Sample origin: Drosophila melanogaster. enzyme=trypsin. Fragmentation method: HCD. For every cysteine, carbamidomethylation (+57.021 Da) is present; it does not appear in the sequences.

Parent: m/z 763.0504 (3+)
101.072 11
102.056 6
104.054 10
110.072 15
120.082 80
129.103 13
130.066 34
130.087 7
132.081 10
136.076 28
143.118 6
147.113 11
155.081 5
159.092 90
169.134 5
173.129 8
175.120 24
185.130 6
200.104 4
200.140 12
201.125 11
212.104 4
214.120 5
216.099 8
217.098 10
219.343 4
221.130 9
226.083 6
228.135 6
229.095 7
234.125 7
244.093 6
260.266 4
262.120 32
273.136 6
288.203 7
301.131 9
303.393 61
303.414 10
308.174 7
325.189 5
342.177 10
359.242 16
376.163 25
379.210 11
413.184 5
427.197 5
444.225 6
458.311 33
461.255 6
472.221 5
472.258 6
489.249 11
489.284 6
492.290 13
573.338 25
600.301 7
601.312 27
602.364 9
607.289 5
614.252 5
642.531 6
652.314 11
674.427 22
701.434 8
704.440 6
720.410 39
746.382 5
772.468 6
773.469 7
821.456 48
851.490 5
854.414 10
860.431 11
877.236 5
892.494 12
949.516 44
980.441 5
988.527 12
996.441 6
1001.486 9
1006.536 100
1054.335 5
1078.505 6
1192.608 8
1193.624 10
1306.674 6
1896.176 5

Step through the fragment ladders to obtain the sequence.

With a charge of 3+, the precursor at m/z 763.0504 amounts to 2286.129 Da as a neutral molecule.

The y-ion series, read from the C-terminus, with a start of 19.018 (water plus a proton):
y1 175.120: +156.102 = R
y2 288.203: +113.083 = L/I
y3 359.242: +71.039 = A
y4 458.311: +99.069 = V
y5 573.338: +115.027 = D
y6 720.410: +147.072 = F
y7 821.456: +101.046 = T
y8 892.494: +71.038 = A
y9 949.516: +57.022 = G
y10 1006.536: +57.020 = G
y11 1192.608: +186.072 = W
From the last y ion up to MH+: 1094.53 = a gap, left open

The b-ion series, read from the N-terminus, with a start of 1.007 (one proton):
b2 262.120: +261.113 = a mass that would fit F + N
b3 376.163: +114.043 = N
b4 489.249: +113.086 = L/I
b5 652.314: +163.065 = Y

Across the two ladders, b 652.314 to the complement of y 1192.608: 443.22 = a gap, left open

Partial sequence: (261.113 Da)NLY(443.22 Da)WGGATFDVALR. Leu and Ile weigh the same, so both are written L.

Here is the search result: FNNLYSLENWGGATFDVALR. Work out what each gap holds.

- FN: calculated 261.111, observed 261.113
- SLEN: calculated 443.202, observed 443.22
Calculated mass 2286.107 Da; observed 2286.129 Da.

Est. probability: 0.99
Peak assignments: y1 (175.12), y2 (288.20), y3 (359.24), y4 (458.31), y5 (573.34), y6 (720.41), y7 (821.46), y8 (892.49), y9 (949.52), y10 (1006.54), y11 (1192.61), b2 (262.12), b3 (376.16), b4 (489.25), b5 (652.31), y10-H2O (988.53), b4-NH3 (472.22), a2 (234.13), a4 (461.26), internal SL-CO (173.13), internal AL (185.13), internal NL-CO (200.14), internal SL (201.13), internal EN-CO (216.10), internal EN-H2O (226.08), internal NL (228.14), internal NN (229.10), internal EN (244.09), internal NW-CO (273.14), internal NW (301.13), internal NNL (342.18), imm E (102.06), imm F (120.08), imm Y (136.08), imm W (159.09)